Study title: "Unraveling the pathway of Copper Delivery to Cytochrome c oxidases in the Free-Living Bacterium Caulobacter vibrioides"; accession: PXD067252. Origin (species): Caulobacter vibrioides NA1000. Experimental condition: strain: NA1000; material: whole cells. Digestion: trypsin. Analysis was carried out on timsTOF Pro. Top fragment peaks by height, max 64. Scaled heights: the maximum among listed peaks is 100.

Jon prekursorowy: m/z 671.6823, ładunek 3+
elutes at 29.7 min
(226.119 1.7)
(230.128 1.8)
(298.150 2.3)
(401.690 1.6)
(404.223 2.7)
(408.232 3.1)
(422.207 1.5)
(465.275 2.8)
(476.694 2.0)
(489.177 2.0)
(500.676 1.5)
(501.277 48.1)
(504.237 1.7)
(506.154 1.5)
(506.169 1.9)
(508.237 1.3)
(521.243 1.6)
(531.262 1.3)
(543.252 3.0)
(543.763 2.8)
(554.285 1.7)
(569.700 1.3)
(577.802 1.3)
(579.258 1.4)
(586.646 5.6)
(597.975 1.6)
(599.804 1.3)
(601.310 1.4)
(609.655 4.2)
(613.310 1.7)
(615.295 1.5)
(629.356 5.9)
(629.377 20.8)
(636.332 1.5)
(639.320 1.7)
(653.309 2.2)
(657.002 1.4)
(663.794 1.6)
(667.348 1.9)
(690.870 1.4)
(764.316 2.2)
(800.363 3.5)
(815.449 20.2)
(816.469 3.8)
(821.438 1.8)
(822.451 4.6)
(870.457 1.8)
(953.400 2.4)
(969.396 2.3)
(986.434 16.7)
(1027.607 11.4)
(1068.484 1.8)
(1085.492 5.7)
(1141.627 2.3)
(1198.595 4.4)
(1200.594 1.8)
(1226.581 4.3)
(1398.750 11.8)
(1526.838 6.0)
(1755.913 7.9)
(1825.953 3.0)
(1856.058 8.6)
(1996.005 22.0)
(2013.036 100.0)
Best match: WANDKGQADVLWKPGATR
Certainty: near certain
Formula: C90H137N27O26
Mass error: +1.1 ppm
Matched intensity: 71%
Cleavages seen: 12 of 17
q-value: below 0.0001
Source protein: Corrinoid adenosyltransferase (CCNA_00766, A0A0H3C685)
Position in protein: 175-192
What each peak is:
2013.036,prec
501.277,y_5
629.377,y_6
815.449,y_7
986.434,b_9
1398.750,y_13
1027.607,y_9
1755.913,y_16
1526.838,y_14
1085.492,b_10
1198.595,b_11
609.655,y_17(3+)
800.363,b_7
408.232,y_7(2+)
543.252,b_10(2+)
404.223,y_4
969.396,b_9-NH3
821.438,y_15(2+)
1068.484,b_10-NH3
230.128,a_2
226.119,PGA internal
615.295,b_5
690.870,y_13-H2O(2+)
599.804,b_11(2+)